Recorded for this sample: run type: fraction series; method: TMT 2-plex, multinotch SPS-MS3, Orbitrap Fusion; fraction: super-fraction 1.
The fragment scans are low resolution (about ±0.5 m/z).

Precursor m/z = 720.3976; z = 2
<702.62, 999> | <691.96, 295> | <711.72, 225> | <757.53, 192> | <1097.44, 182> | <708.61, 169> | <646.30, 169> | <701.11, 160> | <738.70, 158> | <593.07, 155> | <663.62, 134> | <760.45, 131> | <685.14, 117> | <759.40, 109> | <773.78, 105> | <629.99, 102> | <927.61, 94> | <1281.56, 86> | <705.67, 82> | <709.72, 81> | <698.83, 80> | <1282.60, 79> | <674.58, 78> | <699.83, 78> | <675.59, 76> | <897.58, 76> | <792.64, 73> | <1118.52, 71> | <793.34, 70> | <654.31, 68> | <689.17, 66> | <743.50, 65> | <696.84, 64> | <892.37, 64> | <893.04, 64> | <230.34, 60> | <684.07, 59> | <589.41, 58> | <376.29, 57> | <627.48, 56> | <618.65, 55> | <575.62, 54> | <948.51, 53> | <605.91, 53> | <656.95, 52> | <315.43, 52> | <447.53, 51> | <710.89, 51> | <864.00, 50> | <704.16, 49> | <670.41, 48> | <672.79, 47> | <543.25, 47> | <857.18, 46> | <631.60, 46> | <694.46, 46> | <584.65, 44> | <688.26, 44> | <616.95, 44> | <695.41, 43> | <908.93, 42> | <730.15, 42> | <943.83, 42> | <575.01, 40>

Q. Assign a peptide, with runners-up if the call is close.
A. (tmt)-ISLSTGC(cam)LGFR
P(correct): 0.99

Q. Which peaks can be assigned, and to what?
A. 1097.44: y10 | 543.25: b3 | 948.51: b7 | 1118.52: b9 | 793.34: y7-NH3 | 760.45: a6

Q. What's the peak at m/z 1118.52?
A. The ion observed at m/z 1118.52 is b9. It represents the first 9 residues (ISLSTGCLG), charge 1+.

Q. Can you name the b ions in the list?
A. b3, b7 and b9.

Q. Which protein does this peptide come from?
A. Small ribosomal subunit protein uS11m (MRPS18, P42847), residues 124 to 134.